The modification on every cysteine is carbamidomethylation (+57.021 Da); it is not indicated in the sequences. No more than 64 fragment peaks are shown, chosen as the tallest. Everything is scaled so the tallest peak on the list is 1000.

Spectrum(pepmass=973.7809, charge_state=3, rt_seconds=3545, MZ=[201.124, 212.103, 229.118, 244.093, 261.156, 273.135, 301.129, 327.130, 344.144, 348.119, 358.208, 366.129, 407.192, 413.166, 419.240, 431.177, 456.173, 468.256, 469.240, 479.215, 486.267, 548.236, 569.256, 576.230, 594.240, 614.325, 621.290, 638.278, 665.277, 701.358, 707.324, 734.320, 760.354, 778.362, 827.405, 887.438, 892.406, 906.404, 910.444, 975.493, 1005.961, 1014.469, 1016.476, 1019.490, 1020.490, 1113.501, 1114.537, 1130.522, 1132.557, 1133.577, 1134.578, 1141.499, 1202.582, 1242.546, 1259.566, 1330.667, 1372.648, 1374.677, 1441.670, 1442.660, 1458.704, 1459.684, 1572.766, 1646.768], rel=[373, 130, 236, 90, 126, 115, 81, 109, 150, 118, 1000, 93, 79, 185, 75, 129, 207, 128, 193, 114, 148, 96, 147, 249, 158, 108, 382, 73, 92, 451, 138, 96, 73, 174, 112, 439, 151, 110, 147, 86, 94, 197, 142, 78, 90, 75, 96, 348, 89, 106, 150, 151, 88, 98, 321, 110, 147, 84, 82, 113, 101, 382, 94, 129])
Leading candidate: DIDSYLANPDNELSLENEWSQQPNK
Conf.: 99%
Mods: none | Monoisotopic mass: 2918.3206 Da | Precursor error: +0.1 ppm | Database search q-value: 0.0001 | Species: Synechocystis sp. | Measured neutral mass: 2918.321 Da | Residues whose order the peaks leave open: D1-I2, P9-E12, N24-K25
Identified fragments:
a2 201.124
internal-NP 212.103
b2 229.118
internal-NE 244.093
y2 261.156
internal-NPD 327.130
b3 344.144
internal-DSY-H2O 348.119
y3 358.208
internal-DSY 366.129
b4-H2O 413.166
b4 431.177
internal-PDNE 456.173
y4-H2O 468.256
y4-NH3 469.240
internal-IDSY 479.215
y4 486.267
internal-PDNEL 569.256
b5-H2O 576.230
b5 594.240
y5 614.325
y6 701.358
b6 707.324
b7-H2O 760.354
b7 778.362
y7 887.438
b8 892.406
y17-NH3++ 1005.961
y17++ 1014.469
y8 1016.476
y9-NH3 1113.501
y9 1130.522
y10-NH3 1242.546
y10 1259.566
y11 1372.648
y12-H2O 1441.670
y12 1459.684
y13 1572.766
Further peaks fit a co-eluting peptide: NWGMQQDLFSYSAPFR, 2+, precursor 973.95. Ions: b2 301.129, y3 419.240, y7 827.405, y10 1202.582, y12 1458.704, y14 1646.768

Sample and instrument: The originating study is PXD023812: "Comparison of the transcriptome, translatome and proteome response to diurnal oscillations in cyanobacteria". Sample origin: Synechocystis sp. PCC 6803 substr. GT-I. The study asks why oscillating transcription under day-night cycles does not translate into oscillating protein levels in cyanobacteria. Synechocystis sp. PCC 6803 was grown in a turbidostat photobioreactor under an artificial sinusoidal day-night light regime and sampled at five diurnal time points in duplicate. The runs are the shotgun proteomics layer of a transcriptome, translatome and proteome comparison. Sample conditions: strain: PCC 6803 substrain GT-I; material: cells; medium: BG-11; setting: turbidostat photobioreactor, artificial day-night light regime, 7% CO2. Digestion of the proteins employed trypsin. How were the spectra acquired? On Q Exactive HF, using HCD.